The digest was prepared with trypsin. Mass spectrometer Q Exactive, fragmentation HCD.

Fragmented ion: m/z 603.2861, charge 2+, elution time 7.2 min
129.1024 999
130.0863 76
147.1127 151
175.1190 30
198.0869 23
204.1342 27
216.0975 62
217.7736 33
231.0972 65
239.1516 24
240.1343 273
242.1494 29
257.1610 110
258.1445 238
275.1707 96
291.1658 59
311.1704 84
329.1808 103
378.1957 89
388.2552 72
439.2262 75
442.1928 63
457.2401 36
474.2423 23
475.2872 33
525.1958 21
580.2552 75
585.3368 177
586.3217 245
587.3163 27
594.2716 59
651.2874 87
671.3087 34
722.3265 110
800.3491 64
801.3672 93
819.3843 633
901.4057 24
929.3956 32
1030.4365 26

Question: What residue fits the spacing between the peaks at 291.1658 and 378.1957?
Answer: The gap is 87.0299, which matches serine (S), residue mass 87.0320.

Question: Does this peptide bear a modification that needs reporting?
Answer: No reportable modification.

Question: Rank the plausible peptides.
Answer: EEKPAASDSSGK
Estimated confidence: confident, 99%

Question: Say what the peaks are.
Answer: 129.1024 [y1-H2O], 130.0863 [y1-NH3], 147.1127 [y1], 204.1342 [y2], 231.0972 [a2], 240.1343 [int(PAA)], 291.1658 [y3], 378.1957 [y4], 442.1928 [int(PAASD)], 474.2423 [y10²⁺], 580.2552 [y6], 651.2874 [y7], 722.3265 [y8], 801.3672 [y9-H2O], 819.3843 [y9]

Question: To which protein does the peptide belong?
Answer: TFG protein (Tfg, Q9Z1A1), residues 145 to 156.

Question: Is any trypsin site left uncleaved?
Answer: No site was missed.